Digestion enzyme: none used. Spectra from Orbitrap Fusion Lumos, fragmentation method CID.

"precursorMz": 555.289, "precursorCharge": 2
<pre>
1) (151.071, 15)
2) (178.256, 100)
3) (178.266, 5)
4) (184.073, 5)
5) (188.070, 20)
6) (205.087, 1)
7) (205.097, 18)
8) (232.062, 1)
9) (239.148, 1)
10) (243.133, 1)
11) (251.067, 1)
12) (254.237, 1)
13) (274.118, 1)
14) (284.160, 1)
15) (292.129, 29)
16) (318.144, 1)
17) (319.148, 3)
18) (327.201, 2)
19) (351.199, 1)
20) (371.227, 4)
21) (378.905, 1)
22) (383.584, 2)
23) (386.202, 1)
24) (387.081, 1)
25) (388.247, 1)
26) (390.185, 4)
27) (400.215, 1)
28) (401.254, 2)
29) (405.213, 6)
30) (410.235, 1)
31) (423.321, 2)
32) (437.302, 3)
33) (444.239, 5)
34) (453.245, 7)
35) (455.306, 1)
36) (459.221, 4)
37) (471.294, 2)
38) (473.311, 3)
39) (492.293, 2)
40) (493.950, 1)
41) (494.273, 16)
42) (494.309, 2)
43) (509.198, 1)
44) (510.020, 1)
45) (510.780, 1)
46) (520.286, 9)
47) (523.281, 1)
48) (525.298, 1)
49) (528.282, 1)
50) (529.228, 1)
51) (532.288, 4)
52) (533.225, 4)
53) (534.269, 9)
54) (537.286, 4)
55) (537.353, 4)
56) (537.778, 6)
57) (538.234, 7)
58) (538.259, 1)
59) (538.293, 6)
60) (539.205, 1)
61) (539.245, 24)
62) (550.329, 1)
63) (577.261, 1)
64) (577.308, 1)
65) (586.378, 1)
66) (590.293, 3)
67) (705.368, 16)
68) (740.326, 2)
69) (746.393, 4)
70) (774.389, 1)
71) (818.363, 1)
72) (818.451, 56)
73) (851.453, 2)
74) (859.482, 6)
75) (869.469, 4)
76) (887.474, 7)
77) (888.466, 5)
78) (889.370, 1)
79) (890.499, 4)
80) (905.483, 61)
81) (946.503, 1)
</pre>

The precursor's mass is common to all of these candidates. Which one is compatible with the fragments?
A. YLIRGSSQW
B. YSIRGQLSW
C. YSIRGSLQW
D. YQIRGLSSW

YSIRGQLSW (B). In terms of matched b and y ions, the counts are 4 for A, 13 for B, 9 for C and 8 for D.

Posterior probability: 99%
Annotation:
- 205.097: y1
- 274.118: y2-H2O
- 292.129: y2
- 386.202: GQLS internal
- 405.213: y3
- 444.239: b8-H2O²⁺
- 453.245: b8²⁺
- 492.293: a4
- 520.286: b4
- 577.308: b5
- 590.293: y5
- 705.368: b6
- 746.393: y6
- 818.451: b7
- 859.482: y7
- 887.474: b8-H2O
- 905.483: b8
- 946.503: y8